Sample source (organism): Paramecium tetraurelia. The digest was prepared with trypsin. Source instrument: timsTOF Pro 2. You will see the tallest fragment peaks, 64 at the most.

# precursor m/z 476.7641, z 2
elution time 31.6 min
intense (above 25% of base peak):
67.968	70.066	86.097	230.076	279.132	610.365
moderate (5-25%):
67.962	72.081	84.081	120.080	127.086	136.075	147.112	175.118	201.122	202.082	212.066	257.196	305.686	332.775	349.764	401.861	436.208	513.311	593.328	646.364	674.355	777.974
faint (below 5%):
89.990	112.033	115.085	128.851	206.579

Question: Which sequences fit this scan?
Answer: DNIPPQIR
Conf.: 95%

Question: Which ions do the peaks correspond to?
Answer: 70.066 (imm(P)); 86.097 (imm(L/I)); 175.118 (y1); 202.082 (a2); 212.066 (b2-H2O); 230.076 (b2); 305.686 (y5^2+); 513.311 (y4); 610.365 (y5)

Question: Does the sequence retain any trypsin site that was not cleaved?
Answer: No missed sites.

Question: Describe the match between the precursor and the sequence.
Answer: Computed m/z 476.7642, giving -0.1 ppm error.

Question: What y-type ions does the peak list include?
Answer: y1, y4 and y5.